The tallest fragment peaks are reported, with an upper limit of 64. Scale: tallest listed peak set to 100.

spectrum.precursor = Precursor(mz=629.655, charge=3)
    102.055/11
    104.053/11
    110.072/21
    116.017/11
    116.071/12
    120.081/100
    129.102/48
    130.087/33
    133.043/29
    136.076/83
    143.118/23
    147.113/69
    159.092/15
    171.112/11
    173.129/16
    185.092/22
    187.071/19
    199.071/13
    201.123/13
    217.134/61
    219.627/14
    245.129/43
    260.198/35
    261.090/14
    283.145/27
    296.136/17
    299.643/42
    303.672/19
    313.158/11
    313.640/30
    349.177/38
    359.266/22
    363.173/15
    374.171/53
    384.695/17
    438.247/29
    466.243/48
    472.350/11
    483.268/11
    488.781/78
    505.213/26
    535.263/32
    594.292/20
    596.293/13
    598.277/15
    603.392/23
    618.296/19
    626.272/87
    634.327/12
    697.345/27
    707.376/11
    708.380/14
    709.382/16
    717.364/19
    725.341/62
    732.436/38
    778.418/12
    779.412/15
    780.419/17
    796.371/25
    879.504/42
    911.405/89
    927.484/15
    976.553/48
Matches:
1. TH[+57.0215]GIC[+57.0215]VADPFEMIVLK: 65%
2. [+57.0215]-THGIC[+57.0215]VADPFEMIVLK: 10%
Localization is not certain.
Neutral mass: 1885.943 Da
Ion assignments under the best match: 147.113 y1, 260.198 y2, 359.266 y3, 472.350 y4, 603.392 y5, 732.436 y6, 879.504 y7, 976.553 y8, 488.781 y8^2, 296.136 b2, 466.243 b4, 626.272 b5, 313.640 b5^2, 725.341 b6, 363.173 b6^2, 796.371 b7, 911.405 b8, 129.102 y1-H2O, 130.087 y1-NH3, 438.247 a4, 598.277 a5, 697.345 a6, 143.118 internal GI-CO, 171.112 internal GI, 187.071 internal AD, 217.134 internal PF-CO, 245.129 internal PF, 261.090 internal EM, 374.171 internal PFE, 505.213 internal PFEM, 618.296 internal PFEMI, 717.364 internal PFEMIV, 102.055 immonium E, 104.053 immonium M, 110.072 immonium H, 120.081 immonium F, 133.043 immonium C(cam)

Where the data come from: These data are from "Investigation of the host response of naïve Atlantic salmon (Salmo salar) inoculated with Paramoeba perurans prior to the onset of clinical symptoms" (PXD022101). The sample comes from Salmo salar. Recorded for this sample: material: blood serum. Enzyme: trypsin. The instrument in this experiment was Q Exactive; ions were fragmented by HCD.